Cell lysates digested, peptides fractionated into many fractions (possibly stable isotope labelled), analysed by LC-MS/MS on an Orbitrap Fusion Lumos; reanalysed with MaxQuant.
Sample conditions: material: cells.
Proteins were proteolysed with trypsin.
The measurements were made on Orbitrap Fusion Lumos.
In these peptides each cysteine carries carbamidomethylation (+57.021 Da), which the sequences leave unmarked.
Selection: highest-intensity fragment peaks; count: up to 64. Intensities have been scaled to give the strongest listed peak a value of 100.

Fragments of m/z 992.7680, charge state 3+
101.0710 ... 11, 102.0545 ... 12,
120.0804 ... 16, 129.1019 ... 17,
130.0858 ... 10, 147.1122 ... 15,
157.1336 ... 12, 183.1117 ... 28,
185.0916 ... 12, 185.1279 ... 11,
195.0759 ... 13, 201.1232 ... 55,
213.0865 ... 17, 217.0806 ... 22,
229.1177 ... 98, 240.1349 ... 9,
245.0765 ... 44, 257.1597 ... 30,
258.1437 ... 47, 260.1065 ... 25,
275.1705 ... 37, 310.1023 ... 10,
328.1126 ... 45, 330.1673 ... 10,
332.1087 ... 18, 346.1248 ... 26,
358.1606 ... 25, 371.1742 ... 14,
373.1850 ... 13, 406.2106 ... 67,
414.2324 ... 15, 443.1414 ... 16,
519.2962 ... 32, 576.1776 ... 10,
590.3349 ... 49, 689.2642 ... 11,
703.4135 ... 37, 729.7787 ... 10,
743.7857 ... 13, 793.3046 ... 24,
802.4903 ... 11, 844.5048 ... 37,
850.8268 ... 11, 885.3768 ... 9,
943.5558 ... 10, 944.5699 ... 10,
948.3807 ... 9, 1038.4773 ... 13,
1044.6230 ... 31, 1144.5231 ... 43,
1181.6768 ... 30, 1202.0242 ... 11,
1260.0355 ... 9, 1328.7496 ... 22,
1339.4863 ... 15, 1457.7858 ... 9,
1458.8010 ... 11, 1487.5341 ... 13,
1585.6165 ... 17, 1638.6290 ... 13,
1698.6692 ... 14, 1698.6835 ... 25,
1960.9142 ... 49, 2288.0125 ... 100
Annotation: y1 (147.1122); y2 (275.1705); y3 (406.2106); y4 (519.2962); y5 (590.3349); y6 (703.4135); y7 (802.4903); y17 (1960.9142); y18++ (1038.4773); y20 (2288.0125); y20++ (1144.5231); y21++ (1202.0242); b2 (229.1177); b3 (358.1606); b6 (689.2642); y1-H2O (129.1019); y1-NH3 (130.0858); y2-H2O (257.1597); y2-NH3 (258.1437); a2 (201.1232); a3 (330.1673); int. LA-CO (157.1336); int. DP-CO (185.0916); int. LA (185.1279); int. DP (213.0865); int. TD (217.0806); int. DE (245.0765); int. MQ (260.1065); int. DDP (328.1126); int. TDD (332.1087); int. DET (346.1248); int. RES (373.1850); int. DDPD (443.1414); Imm-Q (101.0710); Imm-E (102.0545); Imm-F (120.0804)
Candidate peptides: {"LDETDDPDDYGDRESGCSFVLALMQK": "99%"}
PTMs: only the fixed ones; Chemical formula: C124H190N32O49S2; Bonds covered: 13 of 25; Measured neutral mass: 2975.282 Da